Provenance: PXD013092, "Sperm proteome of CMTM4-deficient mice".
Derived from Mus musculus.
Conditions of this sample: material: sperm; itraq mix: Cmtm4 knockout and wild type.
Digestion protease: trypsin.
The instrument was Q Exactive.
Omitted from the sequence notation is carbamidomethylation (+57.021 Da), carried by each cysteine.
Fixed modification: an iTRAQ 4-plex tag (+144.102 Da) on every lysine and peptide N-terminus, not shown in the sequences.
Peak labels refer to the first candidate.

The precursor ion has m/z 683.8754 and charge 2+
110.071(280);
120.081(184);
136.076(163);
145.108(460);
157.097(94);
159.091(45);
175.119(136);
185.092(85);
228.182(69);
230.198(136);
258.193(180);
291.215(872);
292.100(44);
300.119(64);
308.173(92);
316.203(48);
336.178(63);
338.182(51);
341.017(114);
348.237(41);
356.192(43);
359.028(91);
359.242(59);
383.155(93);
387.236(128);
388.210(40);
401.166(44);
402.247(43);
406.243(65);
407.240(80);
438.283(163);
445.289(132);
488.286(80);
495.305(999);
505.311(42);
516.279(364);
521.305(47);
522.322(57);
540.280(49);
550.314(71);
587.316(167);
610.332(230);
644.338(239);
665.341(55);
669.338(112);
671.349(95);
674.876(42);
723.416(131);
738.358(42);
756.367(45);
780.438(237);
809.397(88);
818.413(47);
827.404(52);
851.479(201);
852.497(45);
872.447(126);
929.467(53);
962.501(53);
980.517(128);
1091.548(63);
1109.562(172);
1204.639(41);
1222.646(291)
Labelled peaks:
291.215 y1+
438.283 y2+
495.305 y3+
610.332 y4+
723.416 y5+
780.438 y6+
851.479 y7+
980.517 y8+
1109.562 y9+
258.193 b1+
387.236 b2+
516.279 b3+
587.316 b4+
644.338 b5+
872.447 b7+
929.467 b8+
962.501 y8-H2O+
1091.548 y9-H2O+
230.198 a1+
359.242 a2+
488.286 a3+
674.876 p-H2O++
120.081 immonium F
145.108 tag ion
Possible peptides:
1) LEEAGLDGFK - 99%
Chemical formula: C56[13C]6H99N13[15N]2O19 | Cleavages seen: 9 of 9 | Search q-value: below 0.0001 | Protein match: Sperm acrosome-associated protein 5 (Spaca5, A2AE20) | Location: 33-42 | Order not fixed by the main ion series: none